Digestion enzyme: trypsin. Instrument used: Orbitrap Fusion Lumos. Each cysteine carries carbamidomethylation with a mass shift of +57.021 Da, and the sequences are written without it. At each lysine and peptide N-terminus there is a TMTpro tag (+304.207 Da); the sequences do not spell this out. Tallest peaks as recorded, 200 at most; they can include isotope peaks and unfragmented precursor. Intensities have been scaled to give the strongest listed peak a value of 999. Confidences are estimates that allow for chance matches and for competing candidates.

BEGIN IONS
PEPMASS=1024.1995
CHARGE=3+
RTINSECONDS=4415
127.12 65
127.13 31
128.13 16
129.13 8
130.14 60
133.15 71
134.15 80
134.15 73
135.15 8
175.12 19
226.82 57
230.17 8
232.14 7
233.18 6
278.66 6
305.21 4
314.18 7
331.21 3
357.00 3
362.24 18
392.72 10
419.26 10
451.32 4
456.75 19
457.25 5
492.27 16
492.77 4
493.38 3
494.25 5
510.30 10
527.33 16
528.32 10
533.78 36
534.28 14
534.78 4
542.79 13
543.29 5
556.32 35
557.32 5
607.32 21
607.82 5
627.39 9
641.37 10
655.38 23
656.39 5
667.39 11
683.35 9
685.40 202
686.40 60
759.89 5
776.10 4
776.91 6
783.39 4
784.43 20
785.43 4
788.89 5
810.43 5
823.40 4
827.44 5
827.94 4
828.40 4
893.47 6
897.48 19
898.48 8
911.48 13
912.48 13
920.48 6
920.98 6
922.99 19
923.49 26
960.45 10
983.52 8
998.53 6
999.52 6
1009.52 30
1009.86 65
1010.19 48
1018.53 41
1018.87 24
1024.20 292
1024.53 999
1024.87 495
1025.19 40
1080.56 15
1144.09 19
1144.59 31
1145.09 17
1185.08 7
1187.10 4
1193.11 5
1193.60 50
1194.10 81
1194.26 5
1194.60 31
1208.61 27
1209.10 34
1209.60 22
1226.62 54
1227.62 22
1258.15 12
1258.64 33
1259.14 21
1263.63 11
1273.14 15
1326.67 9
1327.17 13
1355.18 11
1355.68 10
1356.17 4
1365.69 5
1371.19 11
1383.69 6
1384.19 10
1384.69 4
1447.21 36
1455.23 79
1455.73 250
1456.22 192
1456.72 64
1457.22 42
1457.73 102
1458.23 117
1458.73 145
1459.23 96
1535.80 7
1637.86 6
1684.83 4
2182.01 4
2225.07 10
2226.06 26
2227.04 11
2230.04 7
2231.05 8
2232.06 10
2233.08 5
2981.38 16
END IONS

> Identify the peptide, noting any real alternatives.
GGHVEQATFWTGLRPMTPDGTPVVGR
Confidence: very strong, 99%

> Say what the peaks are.
175.12 y1 | 232.14 y2 | 331.21 y3 | 527.33 y5 | 685.40 y7 | 897.48 y9 | 998.53 y10 | 1226.62 y12 | 776.91 y15(2+) | 827.44 y16(2+) | 920.48 y17(2+) | 1144.09 y21(2+) | 1208.61 y22(2+) | 1258.15 y23(2+) | 1326.67 y24(2+) | 1355.18 y25(2+) | 362.24 b1 | 419.26 b2 | 556.32 b3 | 278.66 b3(2+) | 655.38 b4 | 784.43 b5 | 392.72 b5(2+) | 912.48 b6 | 456.75 b6(2+) | 983.52 b7 | 492.27 b7(2+) | 542.79 b8(2+) | 759.89 b11(2+) | 922.99 b14(2+) | 1193.60 b19(2+) | 314.18 y3-NH3 | 510.30 y5-NH3 | 667.39 y7-H2O | 783.39 y8-NH3 | 1365.69 y13-NH3 | 683.35 y13-NH3(2+) | 1535.80 y15-NH3 | 911.48 y17-H2O(2+) | 533.78 b8-H2O(2+) | 607.32 b9-H2O(2+) | 1185.08 b19-NH3(2+) | 1263.63 b21-H2O(2+) | 627.39 a4 | 1018.53 precursor-NH3(3+) | 1024.20 precursor(3+) | 305.21 tag ion | 127.12 reporter ion | 127.13 reporter ion | 128.13 reporter ion | 129.13 reporter ion | 130.14 reporter ion | 133.15 reporter ion | 134.15 reporter ion | 134.15 reporter ion | 135.15 reporter ion | 457.25 b6(2+) M+1 | 492.77 b7(2+) M+1 | 528.32 y5 M+1 | 534.28 b8-H2O(2+) M+1 | 534.78 b8-H2O(2+) M+2 | 543.29 b8(2+) M+1 | 557.32 b3 M+1 | 607.82 b9-H2O(2+) M+1 | 656.39 b4 M+1 | 686.40 y7 M+1 | 785.43 b5 M+1 | 827.94 y16(2+) M+1 | 898.48 y9 M+1 | 920.98 y17(2+) M+1 | 923.49 b14(2+) M+1 | 999.52 y10 M+1 | 1018.87 precursor-NH3(3+) M+1 | 1024.53 precursor(3+) M+1 | 1024.87 precursor(3+) M+2 | 1025.19 precursor(3+) M+3 | 1144.59 y21(2+) M+1 | 1145.09 y21(2+) M+2 | 1194.10 b19(2+) M+1 | 1194.60 b19(2+) M+2 | 1209.10 y22(2+) M+1 | 1209.60 y22(2+) M+2 | 1227.62 y12 M+1 | 1258.64 y23(2+) M+1 | 1259.14 y23(2+) M+2 | 1327.17 y24(2+) M+1 | 1355.68 y25(2+) M+1

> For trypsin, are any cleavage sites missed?
No, none.

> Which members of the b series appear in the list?
b1, b2, b3, b4, b5, b6, b7, b8, b11, b14 and b19.

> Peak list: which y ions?
y1, y2, y3, y5, y7, y9, y10, y12, y15, y16, y17, y21, y22, y23, y24 and y25.

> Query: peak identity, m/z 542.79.
The ion b8(2+) gives the peak at m/z 542.79; it corresponds to the first 8 residues (GGHVEQAT), charge 2+.